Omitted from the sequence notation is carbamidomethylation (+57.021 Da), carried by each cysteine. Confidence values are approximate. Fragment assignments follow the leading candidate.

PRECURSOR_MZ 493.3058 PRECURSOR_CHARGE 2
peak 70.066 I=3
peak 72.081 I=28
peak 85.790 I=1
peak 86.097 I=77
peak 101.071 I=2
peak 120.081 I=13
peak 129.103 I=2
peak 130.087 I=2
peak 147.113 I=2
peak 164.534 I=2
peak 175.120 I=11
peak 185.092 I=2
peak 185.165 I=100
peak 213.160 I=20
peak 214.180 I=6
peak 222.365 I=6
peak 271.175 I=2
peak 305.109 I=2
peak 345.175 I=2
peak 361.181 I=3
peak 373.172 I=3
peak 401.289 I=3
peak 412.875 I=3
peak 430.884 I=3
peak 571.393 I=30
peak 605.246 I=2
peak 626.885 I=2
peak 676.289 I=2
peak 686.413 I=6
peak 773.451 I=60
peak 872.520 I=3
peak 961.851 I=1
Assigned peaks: {"y1": 175.120, "y3": 401.289, "y5": 571.393, "y6": 686.413, "y7": 773.451, "y8": 872.520, "b2": 213.160, "y2-NH3": 271.175, "a2": 185.165, "internal SDGL": 373.172, "imm. V": 72.081, "imm. L/I": 86.097}
Ranking:
* LVSDGLIIR: 99%
Molecular formula: C44H80N12O13
Theoretical neutral mass: 984.5968 Da
Error: +0.3 ppm
Matched intensity: 85%
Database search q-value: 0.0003
Organism: Verticillium dahliae
Neutral mass: 984.597 Da

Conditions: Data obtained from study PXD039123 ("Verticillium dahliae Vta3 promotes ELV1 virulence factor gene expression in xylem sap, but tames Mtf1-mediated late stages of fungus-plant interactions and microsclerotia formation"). Source organism: Verticillium dahliae JR2. Recorded for this sample: strain: JR2; material: mycelium; medium: potato dextrose medium; time: 5 days growth; extract: GFP-Trap pull-down eluate. Digestion enzyme: trypsin. Instrument: Q Exactive HF. Charge deconvolution was applied to those fragments whose charge was readable.